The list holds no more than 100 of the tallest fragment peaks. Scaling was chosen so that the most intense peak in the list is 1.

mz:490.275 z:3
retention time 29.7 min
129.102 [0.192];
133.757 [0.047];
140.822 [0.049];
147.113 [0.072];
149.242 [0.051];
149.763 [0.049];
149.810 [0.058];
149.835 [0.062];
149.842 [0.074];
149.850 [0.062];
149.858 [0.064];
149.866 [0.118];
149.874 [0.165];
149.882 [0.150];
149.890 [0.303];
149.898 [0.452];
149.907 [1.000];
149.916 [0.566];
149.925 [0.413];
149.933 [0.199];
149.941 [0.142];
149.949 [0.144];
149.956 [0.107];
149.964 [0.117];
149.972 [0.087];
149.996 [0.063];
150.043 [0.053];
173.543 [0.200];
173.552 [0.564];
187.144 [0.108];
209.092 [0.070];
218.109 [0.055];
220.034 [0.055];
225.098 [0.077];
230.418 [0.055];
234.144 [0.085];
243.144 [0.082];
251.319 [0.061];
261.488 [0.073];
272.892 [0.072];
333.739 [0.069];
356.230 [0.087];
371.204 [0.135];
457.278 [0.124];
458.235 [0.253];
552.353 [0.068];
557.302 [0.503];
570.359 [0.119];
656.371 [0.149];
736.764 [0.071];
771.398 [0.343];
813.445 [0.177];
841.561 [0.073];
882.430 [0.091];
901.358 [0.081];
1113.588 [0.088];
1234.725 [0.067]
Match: NKITLQDVVSHSK - 99%
Explained intensity: 29%; Backbone bonds with an ion: 11 of 12; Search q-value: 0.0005; Protein match: Ras GTPase-activating-like protein IQGAP1 (Iqgap1, Q9JKF1); Residues: 923-935; Species: Mus musculus; Precursor neutral mass: 1467.803 Da
Peak identities: y1-H2O (129.102) | y1 (147.113) | y2 (234.144) | b2 (243.144) | b3 (356.230) | y3 (371.204) | b4 (457.278) | y4 (458.235) | b5-H2O (552.353) | y5 (557.302) | b5 (570.359) | y6 (656.371) | y7 (771.398) | b7 (813.445) | y8-NH3 (882.430) | y10 (1113.588)

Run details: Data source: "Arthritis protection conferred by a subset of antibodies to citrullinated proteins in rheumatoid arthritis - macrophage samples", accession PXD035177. Sample species: Mus musculus. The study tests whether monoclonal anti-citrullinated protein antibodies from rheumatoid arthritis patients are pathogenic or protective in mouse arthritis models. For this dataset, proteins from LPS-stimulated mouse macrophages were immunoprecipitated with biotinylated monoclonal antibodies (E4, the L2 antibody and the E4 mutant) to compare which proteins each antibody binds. Experimental condition: material: macrophage protein extract; treatment: LPS stimulation overnight; dose: 500 ng/ml LPS; extract: immunoprecipitation with biotinylated monoclonal antibody. The enzyme used for digestion was trypsin. Acquisition details: instrument Orbitrap Fusion Lumos, fragmentation HCD.